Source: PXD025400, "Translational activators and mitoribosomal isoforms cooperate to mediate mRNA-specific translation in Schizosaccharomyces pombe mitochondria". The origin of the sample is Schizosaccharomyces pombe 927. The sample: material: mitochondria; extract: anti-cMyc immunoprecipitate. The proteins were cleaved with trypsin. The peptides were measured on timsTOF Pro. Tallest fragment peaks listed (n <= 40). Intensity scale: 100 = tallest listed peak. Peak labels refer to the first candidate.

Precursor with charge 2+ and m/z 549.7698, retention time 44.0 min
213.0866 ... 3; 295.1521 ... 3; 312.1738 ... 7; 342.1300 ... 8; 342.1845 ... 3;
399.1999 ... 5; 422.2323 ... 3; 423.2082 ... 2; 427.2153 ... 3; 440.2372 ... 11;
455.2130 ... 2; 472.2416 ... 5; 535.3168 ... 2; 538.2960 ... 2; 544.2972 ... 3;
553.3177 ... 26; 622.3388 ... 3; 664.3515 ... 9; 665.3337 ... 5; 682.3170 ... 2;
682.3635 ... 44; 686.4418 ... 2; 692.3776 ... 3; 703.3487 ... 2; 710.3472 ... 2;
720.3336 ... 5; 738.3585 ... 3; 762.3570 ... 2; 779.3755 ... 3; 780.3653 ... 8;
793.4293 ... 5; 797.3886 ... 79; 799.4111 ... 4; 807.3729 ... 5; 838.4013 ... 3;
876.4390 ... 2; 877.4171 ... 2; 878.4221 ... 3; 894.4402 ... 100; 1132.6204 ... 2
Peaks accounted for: 312.1738 y2 +HR | 440.2372 y3 +Q | 553.3177 y4 +L | 682.3635 y5 +E | 797.3886 y6 +D | 399.1999 y6 2+ | 894.4402 y7 +P | 295.1521 y2-NH3 | 423.2082 y3-NH3 | 664.3515 y5-H2O | 665.3337 y5-NH3 | 779.3755 y6-H2O | 780.3653 y6-NH3 | 876.4390 y7-H2O | 877.4171 y7-NH3 | 213.0866 PD internal | 342.1300 PDE internal | 455.2130 PDEL internal | 720.3336 PDELQH internal
Candidate peptides: {"GFPDELQHR": "99%"}
Modified residues: none
Chemical formula: C48H71N15O15
Calculated mass: 1097.5254 Da
Precursor mass error: -0.3 ppm
Intensity explained: 84%
Backbone bonds with an ion: 6 of 8
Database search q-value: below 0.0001
Protein's organism: Schizosaccharomyces pombe
Precursor neutral mass: 1097.525 Da
Residues whose order the peaks leave open: G1-F2, H8-R9